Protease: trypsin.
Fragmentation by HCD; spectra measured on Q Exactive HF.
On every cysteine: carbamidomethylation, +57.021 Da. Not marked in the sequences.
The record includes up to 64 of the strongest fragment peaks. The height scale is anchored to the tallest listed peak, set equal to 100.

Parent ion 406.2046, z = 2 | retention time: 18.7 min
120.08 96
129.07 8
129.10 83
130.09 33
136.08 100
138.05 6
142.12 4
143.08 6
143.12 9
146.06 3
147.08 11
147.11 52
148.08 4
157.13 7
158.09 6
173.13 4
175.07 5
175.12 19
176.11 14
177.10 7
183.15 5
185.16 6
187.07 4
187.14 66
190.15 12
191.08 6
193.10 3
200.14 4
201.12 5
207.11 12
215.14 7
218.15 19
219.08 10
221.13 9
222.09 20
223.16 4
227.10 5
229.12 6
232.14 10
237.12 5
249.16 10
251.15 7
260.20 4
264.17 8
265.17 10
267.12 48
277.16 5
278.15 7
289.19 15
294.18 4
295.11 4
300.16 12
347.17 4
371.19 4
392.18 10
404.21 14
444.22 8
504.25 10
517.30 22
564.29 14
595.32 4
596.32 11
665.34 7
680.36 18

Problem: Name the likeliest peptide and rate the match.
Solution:
1. MYLDAAK 99%

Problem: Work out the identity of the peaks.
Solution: imm Y 136.08; y1-18 129.10; y1 147.11; a2 267.12; y1-17 130.09; y5 517.30; y2 218.15; y6 680.36; y3 289.19; y4 404.21; internal LDA 300.16; internal YLD 392.18; y2-17 201.12; y2-18 200.14; b2 295.11; internal LDAA 371.19

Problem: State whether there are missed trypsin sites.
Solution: No, none.